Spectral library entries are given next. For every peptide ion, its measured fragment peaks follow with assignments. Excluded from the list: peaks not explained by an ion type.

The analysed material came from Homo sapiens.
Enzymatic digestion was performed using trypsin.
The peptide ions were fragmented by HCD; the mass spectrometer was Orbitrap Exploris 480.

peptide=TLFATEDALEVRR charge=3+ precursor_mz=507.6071
120.081 158 immonium F
175.119 167 y1
187.144 560 a2
215.139 147 b2
372.230 104 y6²⁺
429.743 41 y7²⁺
494.264 56 y8²⁺
541.321 41 y4-H2O
544.789 153 y9²⁺
580.307 258 y10²⁺
653.841 999 y11²⁺
P(correct): 0.99